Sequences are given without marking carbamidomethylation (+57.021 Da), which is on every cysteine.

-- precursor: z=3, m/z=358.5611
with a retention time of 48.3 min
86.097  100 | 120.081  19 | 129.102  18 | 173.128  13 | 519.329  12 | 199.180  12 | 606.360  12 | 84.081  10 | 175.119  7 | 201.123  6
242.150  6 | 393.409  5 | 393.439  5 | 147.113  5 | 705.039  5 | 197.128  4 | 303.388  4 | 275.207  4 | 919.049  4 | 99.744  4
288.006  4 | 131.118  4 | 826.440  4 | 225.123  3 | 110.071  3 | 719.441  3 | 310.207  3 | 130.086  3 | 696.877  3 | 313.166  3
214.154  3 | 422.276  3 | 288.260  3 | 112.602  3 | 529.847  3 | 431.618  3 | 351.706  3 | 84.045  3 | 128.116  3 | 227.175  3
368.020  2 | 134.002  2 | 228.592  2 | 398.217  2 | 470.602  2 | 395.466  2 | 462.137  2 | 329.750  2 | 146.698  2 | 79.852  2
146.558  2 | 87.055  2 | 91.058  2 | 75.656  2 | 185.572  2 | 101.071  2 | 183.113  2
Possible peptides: {"LQLLSPFKK": "almost certain, 99%"}
Mods: none | Calculated mass: 1072.6645 Da | Intensity explained: 68% | Protein: Aconitate hydratase, mitochondrial (A0A3Q0KGR3) | Protein positions: 559-567 | Order taken from the database: L1-Q2
Peak annotations:
86.097  100 imm L/I | 120.081  19 imm F | 129.102  18 y1-H2O | 173.128  13 internal LS-CO | 519.329  12 y4 | 199.180  12 internal LL-CO | 606.360  12 y5 | 84.081  10 imm K-NH3 | 175.119  7 none | 201.123  6 internal LS
242.150  6 b2 | 393.409  5 none | 393.439  5 none | 147.113  5 y1 | 705.039  5 none | 197.128  4 none | 303.388  4 none | 275.207  4 y2 | 919.049  4 none | 99.744  4 none
288.006  4 none | 131.118  4 none | 826.440  4 none | 225.123  3 b2-NH3 | 110.071  3 none | 719.441  3 y6 | 310.207  3 none | 130.086  3 y1-NH3 | 696.877  3 none | 313.166  3 none
214.154  3 a2 | 422.276  3 y3 | 288.260  3 none | 112.602  3 none | 529.847  3 none | 431.618  3 none | 351.706  3 none | 84.045  3 imm Q-NH3 | 128.116  3 none | 227.175  3 internal LL
368.020  2 none | 134.002  2 none | 228.592  2 none | 398.217  2 none | 470.602  2 none | 395.466  2 none | 462.137  2 none | 329.750  2 none | 146.698  2 none | 79.852  2 none
146.558  2 none | 87.055  2 none | 91.058  2 none | 75.656  2 none | 185.572  2 none | 101.071  2 imm Q | 183.113  2 internal LS-H2O

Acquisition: The sample originates from Schistosoma mansoni. Sample conditions: material: esophageal fragment of adult worm; time: adult, 45 days after mouse infection. Proteins were subjected to digestion with trypsin. MS instrument: Q Exactive HF.